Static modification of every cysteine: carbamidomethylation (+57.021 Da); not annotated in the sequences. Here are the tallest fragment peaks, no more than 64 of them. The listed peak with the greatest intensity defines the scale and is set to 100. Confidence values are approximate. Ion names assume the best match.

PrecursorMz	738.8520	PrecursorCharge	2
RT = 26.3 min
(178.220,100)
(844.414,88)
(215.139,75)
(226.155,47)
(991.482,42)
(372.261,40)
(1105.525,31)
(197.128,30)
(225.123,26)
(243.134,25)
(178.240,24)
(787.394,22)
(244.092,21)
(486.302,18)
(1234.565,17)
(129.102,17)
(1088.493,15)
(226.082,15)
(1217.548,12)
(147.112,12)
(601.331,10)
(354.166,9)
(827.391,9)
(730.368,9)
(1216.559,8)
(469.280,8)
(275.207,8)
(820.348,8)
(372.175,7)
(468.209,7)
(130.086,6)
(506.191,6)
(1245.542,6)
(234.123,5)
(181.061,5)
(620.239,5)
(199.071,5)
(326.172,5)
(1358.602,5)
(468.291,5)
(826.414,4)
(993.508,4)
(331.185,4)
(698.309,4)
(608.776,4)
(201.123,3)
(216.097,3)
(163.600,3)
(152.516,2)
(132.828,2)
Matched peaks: 147.112: y_1 +K; 275.207: y_2 +K; 372.261: y_3 +P; 486.302: y_4 +N; 601.331: y_5 +D; 730.368: y_6 +E; 787.394: y_7 +G; 844.414: y_8 +G; 991.482: y_9 +F; 1105.525: y_10 +N; 1234.565: y_11 +E; 243.134: b_2 +EL; 372.175: b_3 +E; 129.102: y_1-18; 130.086: y_1-17; 468.291: y_4-18; 469.280: y_4-17; 827.391: y_8-17; 1088.493: y_10-17; 1216.559: y_11-18; 1217.548: y_11-17; 608.776: y_11-18^2; 225.123: b_2-18; 354.166: b_3-18; 468.209: b_4-18; 215.139: a_2; 216.097: int EN-28; 226.082: int EN-18; 226.155: int PK; 244.092: int EN
Leading candidate: ELENFGGEDNPKK (99%)
Formula: C63H97N17O24 | Calculated mass: 1475.6892 Da | Precursor error: +0.1 ppm | Share of listed intensity explained: 73% | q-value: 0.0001 | Precursor neutral mass: 1475.689 Da | Residues whose order the peaks leave open: E1-L2

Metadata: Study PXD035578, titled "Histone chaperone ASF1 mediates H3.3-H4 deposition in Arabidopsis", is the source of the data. Species: Arabidopsis thaliana. Experimental condition: strain: Col-0; method: IP-MS, 140 min gradient, Orbitrap. Protease for the digest: trypsin. Which fragmentation method? HCD.